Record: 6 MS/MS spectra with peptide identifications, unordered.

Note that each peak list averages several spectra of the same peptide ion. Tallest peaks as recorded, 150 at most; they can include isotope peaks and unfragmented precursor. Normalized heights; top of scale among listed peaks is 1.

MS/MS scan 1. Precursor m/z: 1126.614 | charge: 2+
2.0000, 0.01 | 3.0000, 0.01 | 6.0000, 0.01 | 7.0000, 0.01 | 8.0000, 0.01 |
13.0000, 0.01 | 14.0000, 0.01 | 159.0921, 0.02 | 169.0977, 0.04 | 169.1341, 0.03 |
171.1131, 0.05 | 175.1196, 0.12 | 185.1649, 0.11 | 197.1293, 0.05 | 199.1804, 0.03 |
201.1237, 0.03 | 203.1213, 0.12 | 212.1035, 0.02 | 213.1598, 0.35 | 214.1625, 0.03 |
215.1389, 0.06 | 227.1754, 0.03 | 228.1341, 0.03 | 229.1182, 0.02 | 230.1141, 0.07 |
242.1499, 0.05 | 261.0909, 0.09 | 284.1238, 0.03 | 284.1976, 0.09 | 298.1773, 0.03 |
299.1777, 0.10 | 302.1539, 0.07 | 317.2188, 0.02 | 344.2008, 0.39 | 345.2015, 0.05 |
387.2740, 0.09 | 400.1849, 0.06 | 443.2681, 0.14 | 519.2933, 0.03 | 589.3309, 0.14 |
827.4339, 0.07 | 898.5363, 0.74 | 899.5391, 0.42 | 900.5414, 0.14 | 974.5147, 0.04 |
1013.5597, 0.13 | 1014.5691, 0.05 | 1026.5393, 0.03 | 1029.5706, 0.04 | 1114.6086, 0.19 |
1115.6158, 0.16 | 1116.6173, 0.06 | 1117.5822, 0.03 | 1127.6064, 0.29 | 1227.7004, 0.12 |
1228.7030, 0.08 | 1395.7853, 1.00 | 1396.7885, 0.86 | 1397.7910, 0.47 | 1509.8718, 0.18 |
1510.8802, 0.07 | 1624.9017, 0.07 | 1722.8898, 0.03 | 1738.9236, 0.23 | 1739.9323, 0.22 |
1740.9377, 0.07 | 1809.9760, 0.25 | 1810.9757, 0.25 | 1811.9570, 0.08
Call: LVMVAN(deam)DLPALTDPLVSDVLR
P(correct): 0.99
Mods: deamidation on N6; Calculated monoisotopic mass: 2251.2134 Da; Species: Escherichia coli
Assigned peaks: 175.1196 -> y_1 +R; 387.2740 -> y_3 +VL; 589.3309 -> y_5 +SD; 898.5363 -> y_8 +PLV; 1013.5597 -> y_9 +D; 1114.6086 -> y_10 +T; 1227.7004 -> y_11 +L; 1395.7853 -> y_13 +PA; 1738.9236 -> y_16 +N(deam)DL; 1809.9760 -> y_17 +A; 213.1598 -> b_2 +LV; 344.2008 -> b_3 +M; 443.2681 -> b_4 +V; 185.1649 -> a_2; 169.0977 -> internal-PA; 171.1131 -> internal-VA; 197.1293 -> internal-LT-H2O; 201.1237 -> internal-DL-CO; 215.1389 -> internal-LT; 229.1182 -> internal-DL; 302.1539 -> internal-MVA; 214.1625 -> b_2 isotope; 345.2015 -> b_3 isotope; 899.5391 -> y_8 isotope; 900.5414 -> y_8 2nd isotope; 1014.5691 -> y_9 isotope; 1115.6158 -> y_10 isotope; 1116.6173 -> y_10 2nd isotope; 1228.7030 -> y_11 isotope; 1396.7885 -> y_13 isotope; 1397.7910 -> y_13 2nd isotope; 1739.9323 -> y_16 isotope; 1740.9377 -> y_16 2nd isotope; 1810.9757 -> y_17 isotope; 1811.9570 -> y_17 2nd isotope

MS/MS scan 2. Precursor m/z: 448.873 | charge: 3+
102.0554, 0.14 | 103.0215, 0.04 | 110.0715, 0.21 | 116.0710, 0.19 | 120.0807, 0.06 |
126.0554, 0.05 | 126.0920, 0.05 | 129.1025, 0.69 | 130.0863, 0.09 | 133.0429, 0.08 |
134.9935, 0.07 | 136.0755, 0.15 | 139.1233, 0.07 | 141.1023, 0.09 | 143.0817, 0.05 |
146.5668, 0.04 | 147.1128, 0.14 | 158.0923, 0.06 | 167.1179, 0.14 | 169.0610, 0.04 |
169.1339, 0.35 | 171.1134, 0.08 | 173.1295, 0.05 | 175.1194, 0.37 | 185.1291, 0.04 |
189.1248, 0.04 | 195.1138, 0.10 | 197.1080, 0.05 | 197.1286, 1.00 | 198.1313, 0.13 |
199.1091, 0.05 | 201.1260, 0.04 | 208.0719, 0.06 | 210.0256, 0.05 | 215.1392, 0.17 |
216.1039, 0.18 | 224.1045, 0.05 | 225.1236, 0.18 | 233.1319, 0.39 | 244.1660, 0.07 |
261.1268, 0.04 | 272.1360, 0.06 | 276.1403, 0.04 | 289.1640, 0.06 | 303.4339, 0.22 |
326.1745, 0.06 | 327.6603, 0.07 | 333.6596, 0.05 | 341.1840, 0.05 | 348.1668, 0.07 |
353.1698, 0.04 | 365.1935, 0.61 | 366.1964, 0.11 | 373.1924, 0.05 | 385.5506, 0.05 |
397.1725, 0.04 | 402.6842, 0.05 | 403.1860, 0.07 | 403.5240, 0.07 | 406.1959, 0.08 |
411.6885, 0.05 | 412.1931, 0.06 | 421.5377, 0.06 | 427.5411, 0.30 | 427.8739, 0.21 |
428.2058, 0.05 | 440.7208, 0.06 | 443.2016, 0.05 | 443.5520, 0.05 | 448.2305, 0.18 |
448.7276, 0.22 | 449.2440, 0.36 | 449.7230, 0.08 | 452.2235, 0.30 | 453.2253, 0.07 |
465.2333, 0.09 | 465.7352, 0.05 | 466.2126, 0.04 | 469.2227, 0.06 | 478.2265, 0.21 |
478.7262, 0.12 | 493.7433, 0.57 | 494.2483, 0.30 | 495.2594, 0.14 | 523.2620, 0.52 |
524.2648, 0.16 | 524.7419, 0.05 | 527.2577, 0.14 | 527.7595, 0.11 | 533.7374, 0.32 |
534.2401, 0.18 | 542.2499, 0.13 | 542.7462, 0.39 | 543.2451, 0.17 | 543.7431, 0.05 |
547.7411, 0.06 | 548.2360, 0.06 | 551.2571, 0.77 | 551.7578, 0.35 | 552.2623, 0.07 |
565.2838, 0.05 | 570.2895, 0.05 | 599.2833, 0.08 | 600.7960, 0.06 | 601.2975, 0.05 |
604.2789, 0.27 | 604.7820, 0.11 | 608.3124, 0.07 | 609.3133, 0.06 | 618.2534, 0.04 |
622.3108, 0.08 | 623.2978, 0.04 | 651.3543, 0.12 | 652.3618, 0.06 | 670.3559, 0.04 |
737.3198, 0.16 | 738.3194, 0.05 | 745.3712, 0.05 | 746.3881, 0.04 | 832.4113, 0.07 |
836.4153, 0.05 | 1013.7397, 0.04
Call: M(ox)IEGSC(cam)KAYNR
P(correct): 0.99
Mods: oxidation on M1 and carbamidomethylation on C6; Calculated monoisotopic mass: 1343.5962 Da; Species: Escherichia coli
Assigned peaks: 175.1194 -> y_1 +R; 289.1640 -> y_2 +N; 452.2235 -> y_3 +Y; 523.2620 -> y_4 +A; 651.3543 -> y_5 +K; 326.1745 -> y_5++; 406.1959 -> y_6++ +C(cam); 478.2265 -> y_8++ +GS; 542.7462 -> y_9++ +E; 599.2833 -> y_10++ +I; 261.1268 -> b_2 +M(ox)I; 411.6885 -> b_7++; 158.0923 -> y_1-NH3; 272.1360 -> y_2-NH3; 440.7208 -> y_7-H2O++; 469.2227 -> y_8-H2O++; 533.7374 -> y_9-H2O++; 197.1286 -> b_2-CH4SO; 402.6842 -> b_7-H2O++; 233.1319 -> a_2; 427.5411 -> p-CH4SO+++; 443.2016 -> p-NH3+++; 102.0554 -> immonium E; 133.0429 -> immonium C(cam); 136.0755 -> immonium Y; 198.1313 -> b_2-CH4SO isotope; 427.8739 -> p-CH4SO+++ isotope; 428.2058 -> p-CH4SO+++ 2nd isotope; 453.2253 -> y_3 isotope; 478.7262 -> y_8++ isotope; 524.2648 -> y_4 isotope; 534.2401 -> y_9-H2O++ isotope; 543.2451 -> y_9++ isotope; 543.7431 -> y_9++ 2nd isotope; 652.3618 -> y_5 isotope

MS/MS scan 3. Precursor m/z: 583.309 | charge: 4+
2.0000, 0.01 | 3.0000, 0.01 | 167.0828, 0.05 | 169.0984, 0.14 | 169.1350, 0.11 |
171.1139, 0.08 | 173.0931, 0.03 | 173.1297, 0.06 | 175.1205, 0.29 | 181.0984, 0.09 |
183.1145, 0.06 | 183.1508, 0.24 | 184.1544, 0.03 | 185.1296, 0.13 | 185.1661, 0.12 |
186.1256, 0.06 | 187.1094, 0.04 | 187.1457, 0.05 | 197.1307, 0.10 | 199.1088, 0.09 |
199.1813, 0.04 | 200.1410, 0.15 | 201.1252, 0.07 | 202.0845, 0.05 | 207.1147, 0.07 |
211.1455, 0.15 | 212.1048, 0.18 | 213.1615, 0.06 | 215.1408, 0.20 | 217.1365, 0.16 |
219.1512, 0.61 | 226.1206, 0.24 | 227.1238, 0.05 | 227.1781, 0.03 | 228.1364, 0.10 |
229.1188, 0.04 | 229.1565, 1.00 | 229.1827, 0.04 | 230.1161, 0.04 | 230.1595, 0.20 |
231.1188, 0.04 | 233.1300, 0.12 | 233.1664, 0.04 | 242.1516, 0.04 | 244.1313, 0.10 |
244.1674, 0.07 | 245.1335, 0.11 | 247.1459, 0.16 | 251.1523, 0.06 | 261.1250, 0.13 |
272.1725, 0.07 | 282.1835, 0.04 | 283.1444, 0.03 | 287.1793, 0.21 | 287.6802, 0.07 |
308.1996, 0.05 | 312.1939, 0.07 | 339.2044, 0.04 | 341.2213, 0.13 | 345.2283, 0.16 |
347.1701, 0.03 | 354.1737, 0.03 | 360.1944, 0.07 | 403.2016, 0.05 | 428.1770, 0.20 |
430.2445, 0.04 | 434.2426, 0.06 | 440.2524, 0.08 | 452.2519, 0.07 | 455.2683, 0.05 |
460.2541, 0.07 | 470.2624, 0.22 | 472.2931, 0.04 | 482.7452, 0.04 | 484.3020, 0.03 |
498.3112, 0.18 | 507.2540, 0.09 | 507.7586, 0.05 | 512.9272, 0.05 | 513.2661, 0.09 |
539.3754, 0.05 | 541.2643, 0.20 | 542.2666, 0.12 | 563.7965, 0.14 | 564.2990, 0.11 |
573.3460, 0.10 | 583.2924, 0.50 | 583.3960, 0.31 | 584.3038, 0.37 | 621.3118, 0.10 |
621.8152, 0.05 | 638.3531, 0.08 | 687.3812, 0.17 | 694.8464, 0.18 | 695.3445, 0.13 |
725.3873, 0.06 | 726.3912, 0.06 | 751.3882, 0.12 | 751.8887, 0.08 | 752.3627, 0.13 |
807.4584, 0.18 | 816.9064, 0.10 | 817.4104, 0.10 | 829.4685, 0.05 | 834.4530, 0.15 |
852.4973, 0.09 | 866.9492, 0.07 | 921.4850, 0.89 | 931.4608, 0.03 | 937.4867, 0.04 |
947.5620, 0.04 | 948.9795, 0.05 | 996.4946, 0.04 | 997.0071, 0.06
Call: LPKPYVMLFDLHGMDERLR
P(correct): 0.99
Mods: none; Calculated monoisotopic mass: 2329.2075 Da; Species: Escherichia coli
Assigned peaks: 175.1205 -> y_1 +R; 573.3460 -> y_4 +ERL; 287.1793 -> y_4++; 507.2540 -> y_8++; 563.7965 -> y_9++ +L; 621.3118 -> y_10++ +D; 694.8464 -> y_11++ +F; 751.3882 -> y_12++ +L; 816.9064 -> y_13++ +M; 996.4946 -> y_16++ +PYV; 211.1455 -> b_2 +LP; 829.4685 -> b_7; 183.1508 -> a_2; 184.1544 -> a_2 isotope; 287.6802 -> y_4++ isotope; 507.7586 -> y_8++ isotope; 564.2990 -> y_9++ isotope; 621.8152 -> y_10++ isotope; 695.3445 -> y_11++ isotope; 751.8887 -> y_12++ isotope; 817.4104 -> y_13++ isotope; 997.0071 -> y_16++ isotope

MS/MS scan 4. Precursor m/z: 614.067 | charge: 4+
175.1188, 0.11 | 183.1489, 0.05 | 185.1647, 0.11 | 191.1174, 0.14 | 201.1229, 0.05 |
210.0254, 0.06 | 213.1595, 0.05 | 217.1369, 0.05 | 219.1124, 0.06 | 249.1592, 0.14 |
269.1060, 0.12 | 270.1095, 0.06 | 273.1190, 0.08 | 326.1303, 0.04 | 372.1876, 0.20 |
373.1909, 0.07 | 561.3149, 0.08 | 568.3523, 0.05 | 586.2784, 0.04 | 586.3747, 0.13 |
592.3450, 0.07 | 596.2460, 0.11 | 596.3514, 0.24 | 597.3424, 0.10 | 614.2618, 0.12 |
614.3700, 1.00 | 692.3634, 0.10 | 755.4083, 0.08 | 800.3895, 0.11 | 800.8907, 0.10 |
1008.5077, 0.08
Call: LVGAPPGYVGYEEGGYLTEAVRR
P(correct): 0.90
Mods: none; Calculated monoisotopic mass: 2452.2387 Da; Species: Escherichia coli
Assigned peaks: 175.1188 -> y_1 +R; 800.3895 -> y_14++; 213.1595 -> b_2 +LV; 592.3450 -> b_7; 755.4083 -> b_8 +Y; 185.1647 -> a_2; 800.8907 -> y_14++ isotope

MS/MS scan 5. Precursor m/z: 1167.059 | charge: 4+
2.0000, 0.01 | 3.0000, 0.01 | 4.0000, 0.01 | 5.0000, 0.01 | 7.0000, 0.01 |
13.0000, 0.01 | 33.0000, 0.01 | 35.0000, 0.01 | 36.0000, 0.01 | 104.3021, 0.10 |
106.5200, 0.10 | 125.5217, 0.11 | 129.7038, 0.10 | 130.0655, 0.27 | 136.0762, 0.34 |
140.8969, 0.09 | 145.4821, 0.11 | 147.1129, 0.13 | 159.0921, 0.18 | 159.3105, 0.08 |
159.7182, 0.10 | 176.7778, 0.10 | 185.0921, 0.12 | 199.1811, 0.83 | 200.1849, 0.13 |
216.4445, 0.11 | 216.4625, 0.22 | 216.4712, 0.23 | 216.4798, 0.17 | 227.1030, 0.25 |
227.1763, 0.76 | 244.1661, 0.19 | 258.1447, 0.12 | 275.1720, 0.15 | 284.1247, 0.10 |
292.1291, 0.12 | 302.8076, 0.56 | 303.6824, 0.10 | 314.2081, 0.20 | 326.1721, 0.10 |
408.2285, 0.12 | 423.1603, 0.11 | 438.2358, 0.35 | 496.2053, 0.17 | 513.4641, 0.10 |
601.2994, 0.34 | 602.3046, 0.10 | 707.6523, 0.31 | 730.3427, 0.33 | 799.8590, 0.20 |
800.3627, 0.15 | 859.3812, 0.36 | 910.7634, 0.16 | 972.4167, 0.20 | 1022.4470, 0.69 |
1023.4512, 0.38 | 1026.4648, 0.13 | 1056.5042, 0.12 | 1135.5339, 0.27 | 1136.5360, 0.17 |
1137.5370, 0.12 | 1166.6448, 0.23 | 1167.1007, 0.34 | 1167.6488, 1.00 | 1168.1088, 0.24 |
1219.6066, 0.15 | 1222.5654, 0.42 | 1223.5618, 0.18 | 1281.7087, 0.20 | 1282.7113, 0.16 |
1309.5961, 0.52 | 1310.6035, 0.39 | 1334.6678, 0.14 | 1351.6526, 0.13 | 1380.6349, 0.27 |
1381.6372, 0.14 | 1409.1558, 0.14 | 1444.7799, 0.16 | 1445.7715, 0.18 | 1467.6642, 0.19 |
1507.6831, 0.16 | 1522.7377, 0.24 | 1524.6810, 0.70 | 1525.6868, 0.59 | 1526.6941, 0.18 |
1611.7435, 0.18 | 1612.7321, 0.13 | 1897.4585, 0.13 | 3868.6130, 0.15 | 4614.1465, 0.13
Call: LLSPEVANDKTLYPDAETIKNGEWQNDVGSASSIYEEYYQK
P(correct): 0.90
Mods: none; Calculated monoisotopic mass: 4664.2082 Da
Assigned peaks: 147.1129 -> y_1 +K; 275.1720 -> y_2 +Q; 438.2358 -> y_3 +Y; 601.2994 -> y_4 +Y; 730.3427 -> y_5 +E; 859.3812 -> y_6 +E; 1022.4470 -> y_7 +Y; 1135.5339 -> y_8 +I; 1222.5654 -> y_9 +S; 1309.5961 -> y_10 +S; 1380.6349 -> y_11 +A; 1467.6642 -> y_12 +S; 1524.6810 -> y_13 +G; 227.1763 -> b_2 +LL; 314.2081 -> b_3 +S; 1281.7087 -> b_12; 1444.7799 -> b_13 +Y; 258.1447 -> y_2-NH3; 1334.6678 -> b_24-NH3++; 199.1811 -> a_2; 185.0921 -> internal-SP; 227.1030 -> internal-PE; 284.1247 -> internal-PDA; 292.1291 -> internal-YQ; 326.1721 -> internal-PEV; 136.0762 -> immonium Y; 159.0921 -> immonium W; 200.1849 -> a_2 isotope; 602.3046 -> y_4 isotope; 1023.4512 -> y_7 isotope; 1136.5360 -> y_8 isotope; 1137.5370 -> y_8 2nd isotope; 1223.5618 -> y_9 isotope; 1282.7113 -> b_12 isotope; 1310.6035 -> y_10 isotope; 1381.6372 -> y_11 isotope; 1445.7715 -> b_13 isotope; 1525.6868 -> y_13 isotope; 1526.6941 -> y_13 2nd isotope

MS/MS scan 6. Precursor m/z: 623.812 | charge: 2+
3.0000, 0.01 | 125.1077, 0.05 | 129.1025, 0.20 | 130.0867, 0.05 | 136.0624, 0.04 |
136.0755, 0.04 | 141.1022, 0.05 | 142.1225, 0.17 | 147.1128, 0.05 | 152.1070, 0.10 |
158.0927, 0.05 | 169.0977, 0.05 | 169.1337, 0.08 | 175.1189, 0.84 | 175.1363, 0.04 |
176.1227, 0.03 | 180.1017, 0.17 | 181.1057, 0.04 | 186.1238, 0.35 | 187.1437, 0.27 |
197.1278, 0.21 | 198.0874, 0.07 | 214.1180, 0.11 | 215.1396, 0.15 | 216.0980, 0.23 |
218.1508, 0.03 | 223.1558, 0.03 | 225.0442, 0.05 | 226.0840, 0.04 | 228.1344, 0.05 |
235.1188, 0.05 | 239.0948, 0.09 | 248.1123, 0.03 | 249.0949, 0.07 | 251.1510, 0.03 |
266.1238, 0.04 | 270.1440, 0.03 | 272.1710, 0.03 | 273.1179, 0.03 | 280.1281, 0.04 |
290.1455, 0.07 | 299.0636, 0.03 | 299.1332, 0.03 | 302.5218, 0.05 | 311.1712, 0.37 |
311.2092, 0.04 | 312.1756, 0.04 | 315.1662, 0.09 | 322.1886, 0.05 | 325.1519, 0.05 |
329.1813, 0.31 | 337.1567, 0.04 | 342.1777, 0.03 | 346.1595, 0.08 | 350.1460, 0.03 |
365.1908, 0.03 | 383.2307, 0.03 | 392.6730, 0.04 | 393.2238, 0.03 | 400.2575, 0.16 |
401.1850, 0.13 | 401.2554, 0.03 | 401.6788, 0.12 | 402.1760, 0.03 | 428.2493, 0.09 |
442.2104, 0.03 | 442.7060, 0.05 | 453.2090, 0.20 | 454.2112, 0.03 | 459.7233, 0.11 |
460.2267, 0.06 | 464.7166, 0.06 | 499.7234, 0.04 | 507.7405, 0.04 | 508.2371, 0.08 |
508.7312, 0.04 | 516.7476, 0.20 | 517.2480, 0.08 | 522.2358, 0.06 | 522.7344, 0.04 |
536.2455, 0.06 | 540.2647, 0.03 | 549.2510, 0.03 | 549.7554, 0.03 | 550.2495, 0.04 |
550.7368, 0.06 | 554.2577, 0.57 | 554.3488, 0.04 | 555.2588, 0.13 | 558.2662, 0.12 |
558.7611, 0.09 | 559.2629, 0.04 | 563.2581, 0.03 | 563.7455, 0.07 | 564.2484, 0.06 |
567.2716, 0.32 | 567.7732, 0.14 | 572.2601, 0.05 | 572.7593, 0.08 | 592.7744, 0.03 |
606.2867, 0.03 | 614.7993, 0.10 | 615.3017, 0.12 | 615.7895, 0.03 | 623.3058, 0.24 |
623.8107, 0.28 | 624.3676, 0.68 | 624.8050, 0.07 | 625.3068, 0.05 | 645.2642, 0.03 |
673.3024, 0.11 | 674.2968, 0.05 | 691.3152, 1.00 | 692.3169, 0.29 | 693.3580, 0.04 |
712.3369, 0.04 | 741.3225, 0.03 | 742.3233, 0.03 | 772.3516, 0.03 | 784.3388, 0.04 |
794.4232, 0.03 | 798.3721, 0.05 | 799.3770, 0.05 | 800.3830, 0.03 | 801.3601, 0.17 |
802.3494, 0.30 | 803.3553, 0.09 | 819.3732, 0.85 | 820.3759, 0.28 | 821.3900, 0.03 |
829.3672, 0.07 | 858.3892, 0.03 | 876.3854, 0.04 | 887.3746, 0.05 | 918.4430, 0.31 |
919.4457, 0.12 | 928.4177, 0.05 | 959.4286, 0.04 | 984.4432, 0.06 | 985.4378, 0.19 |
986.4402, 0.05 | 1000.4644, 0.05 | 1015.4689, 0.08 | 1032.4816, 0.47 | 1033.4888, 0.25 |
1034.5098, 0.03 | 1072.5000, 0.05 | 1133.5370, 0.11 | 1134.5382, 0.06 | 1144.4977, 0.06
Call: LTNVQHTYDR
P(correct): 0.99
Mods: none; Calculated monoisotopic mass: 1245.6102 Da; Species: Escherichia coli
Assigned peaks: 175.1189 -> y_1 +R; 290.1455 -> y_2 +D; 453.2090 -> y_3 +Y; 554.2577 -> y_4 +T; 691.3152 -> y_5 +H; 346.1595 -> y_5++; 819.3732 -> y_6 +Q; 918.4430 -> y_7 +V; 459.7233 -> y_7++; 1032.4816 -> y_8 +N; 516.7476 -> y_8++; 1133.5370 -> y_9 +T; 567.2716 -> y_9++; 215.1396 -> b_2 +LT; 329.1813 -> b_3 +N; 428.2493 -> b_4 +V; 693.3580 -> b_6 +QH; 794.4232 -> b_7 +T; 1072.5000 -> b_9 +YD; 158.0927 -> y_1-NH3; 273.1179 -> y_2-NH3; 536.2455 -> y_4-H2O; 673.3024 -> y_5-H2O; 674.2968 -> y_5-NH3; 337.1567 -> y_5-H2O++; 801.3601 -> y_6-H2O; 802.3494 -> y_6-NH3; 401.1850 -> y_6-H2O++; 401.6788 -> y_6-NH3++; 1015.4689 -> y_8-NH3; 507.7405 -> y_8-H2O++; 508.2371 -> y_8-NH3++; 558.2662 -> y_9-H2O++; 558.7611 -> y_9-NH3++; 197.1278 -> b_2-H2O; 311.1712 -> b_3-H2O; 187.1437 -> a_2; 400.2575 -> a_4; 614.7993 -> p-H2O++; 615.3017 -> p-NH3++; 623.8107 -> p++; 186.1238 -> internal-NV-CO; 198.0874 -> internal-TN-H2O; 214.1180 -> internal-NV; 216.0980 -> internal-TN; 228.1344 -> internal-VQ; 266.1238 -> internal-QH; 315.1662 -> internal-TNV; 342.1777 -> internal-NVQ; 365.1908 -> internal-VQH; 402.1760 -> internal-HTY; 136.0755 -> immonium Y; 176.1227 -> y_1 isotope; 312.1756 -> b_3-H2O isotope; 401.2554 -> a_4 isotope; 454.2112 -> y_3 isotope; 460.2267 -> y_7++ isotope; 508.7312 -> y_8-NH3++ isotope; 517.2480 -> y_8++ isotope; 555.2588 -> y_4 isotope; 559.2629 -> y_9-NH3++ isotope; 567.7732 -> y_9++ isotope; 692.3169 -> y_5 isotope; 803.3553 -> y_6-NH3 isotope; 820.3759 -> y_6 isotope; 821.3900 -> y_6 2nd isotope; 919.4457 -> y_7 isotope; 1033.4888 -> y_8 isotope; 1134.5382 -> y_9 isotope

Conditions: In terms of species, the sample is from Escherichia coli. MS2 fragmentation method: HCD.